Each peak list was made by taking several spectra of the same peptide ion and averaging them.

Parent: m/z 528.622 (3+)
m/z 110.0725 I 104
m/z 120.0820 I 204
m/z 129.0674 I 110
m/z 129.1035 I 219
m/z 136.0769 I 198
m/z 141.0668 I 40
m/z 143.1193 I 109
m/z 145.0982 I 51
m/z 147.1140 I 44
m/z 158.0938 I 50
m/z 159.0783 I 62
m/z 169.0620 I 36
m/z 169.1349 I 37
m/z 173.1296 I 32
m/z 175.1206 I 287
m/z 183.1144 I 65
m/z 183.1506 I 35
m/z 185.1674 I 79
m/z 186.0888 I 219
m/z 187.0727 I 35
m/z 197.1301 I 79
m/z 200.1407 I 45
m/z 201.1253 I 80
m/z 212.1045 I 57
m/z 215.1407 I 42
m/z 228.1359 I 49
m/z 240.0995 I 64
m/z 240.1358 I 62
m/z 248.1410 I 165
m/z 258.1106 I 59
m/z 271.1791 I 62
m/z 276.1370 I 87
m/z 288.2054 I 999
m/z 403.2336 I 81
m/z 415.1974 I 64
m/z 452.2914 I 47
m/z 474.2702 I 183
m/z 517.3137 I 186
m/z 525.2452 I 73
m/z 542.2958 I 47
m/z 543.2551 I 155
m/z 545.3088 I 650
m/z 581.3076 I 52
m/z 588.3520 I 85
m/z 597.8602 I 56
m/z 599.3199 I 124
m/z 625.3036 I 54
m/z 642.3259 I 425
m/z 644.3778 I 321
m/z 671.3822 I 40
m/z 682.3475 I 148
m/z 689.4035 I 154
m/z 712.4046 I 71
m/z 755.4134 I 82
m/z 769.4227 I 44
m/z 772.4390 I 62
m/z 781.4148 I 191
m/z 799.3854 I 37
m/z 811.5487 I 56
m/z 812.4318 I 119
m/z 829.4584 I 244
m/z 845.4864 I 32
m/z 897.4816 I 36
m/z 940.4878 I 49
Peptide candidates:
* (carb)-GADKQVIGQVAADLR | 95%
Modifications: carbamylation on the N-terminus | Chemical formula: C66H114N22O23 | Calculated mass: 1582.8427 Da | Share of listed intensity explained: 57% | Order not shown by the fragments: G1-K4
Peak assignments: y1 175.1206; y2 288.2054; y3 403.2336; y4 474.2702; y5 545.3088; y6 644.3778; y7 772.4390; y8 829.4584; b4 415.1974; b5 543.2551; b6 642.3259; b7 755.4134; b8 812.4318; b9 940.4878; y1-NH3 158.0938; y2-NH3 271.1791; b5-H2O 525.2452; b6-NH3 625.3036; int(AD-CO) 159.0783; int(GQ) 186.0888; int(AD) 187.0727; int(QV-CO) 200.1407; int(QV) 228.1359; int(AAD) 258.1106

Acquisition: organism=Escherichia coli. Peptide fragmentation: HCD.